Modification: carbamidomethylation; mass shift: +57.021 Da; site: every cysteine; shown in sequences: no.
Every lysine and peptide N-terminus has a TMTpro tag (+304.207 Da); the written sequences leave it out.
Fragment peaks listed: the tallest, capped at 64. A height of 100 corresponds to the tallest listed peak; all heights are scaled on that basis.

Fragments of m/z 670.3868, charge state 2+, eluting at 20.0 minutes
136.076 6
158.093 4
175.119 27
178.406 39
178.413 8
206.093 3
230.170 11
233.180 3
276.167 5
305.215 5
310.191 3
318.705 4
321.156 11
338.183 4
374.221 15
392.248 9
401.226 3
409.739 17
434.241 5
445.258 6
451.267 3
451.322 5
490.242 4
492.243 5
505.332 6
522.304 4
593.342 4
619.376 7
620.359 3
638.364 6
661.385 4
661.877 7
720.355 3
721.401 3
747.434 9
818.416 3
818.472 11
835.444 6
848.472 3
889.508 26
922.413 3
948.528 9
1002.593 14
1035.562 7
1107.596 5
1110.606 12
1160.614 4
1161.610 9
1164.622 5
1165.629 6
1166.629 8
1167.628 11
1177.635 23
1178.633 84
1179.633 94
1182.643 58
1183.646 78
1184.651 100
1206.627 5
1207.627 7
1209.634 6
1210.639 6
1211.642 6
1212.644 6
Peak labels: 136.076 = imm Y | 158.093 = y1-NH3 | 175.119 = y1 | 305.215 = tag ion | 321.156 = y2-NH3 | 338.183 = y2 | 392.248 = b1 | 434.241 = y3-NH3 | 451.267 = y3 | 505.332 = b2 | 522.304 = y4 | 593.342 = y5 | 619.376 = b3 | 661.385 = p-H2O++ | 661.877 = p-NH3++ | 721.401 = y6 | 747.434 = b4 | 818.416 = y7-NH3 | 818.472 = b5 | 835.444 = y7 | 889.508 = b6 | 948.528 = y8 | 1002.593 = b7
Hits:
1. SLNQAALYR (confidence 0.99)
Mods: only the fixed ones | Elemental formula: C53[13C]7H99N15[15N]2O17 | Calculated mass: 1338.7580 Da | Bond coverage: 8 of 8 | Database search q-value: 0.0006 | Source protein: Peroxisomal multifunctional enzyme type 2 (HSD17B4, P51659) | Position in protein: 498-506 | Peptide ends: one end was not made by the enzyme | Stretches of unproven order: none

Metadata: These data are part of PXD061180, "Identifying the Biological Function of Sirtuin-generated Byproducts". In terms of species, the sample is from Homo sapiens. Recorded for this sample: strain: HCT116; material: cell lysate; extract: soluble fraction after 48-58 °C heat gradient; multiplexed treatments: water control, O-acetyl-ADP-ribose, ADP-ribose, nicotinamide, NAD, AMP (1 mM each). The enzyme used for digestion was trypsin. Which instrument and fragmentation? Orbitrap Fusion Lumos and HCD.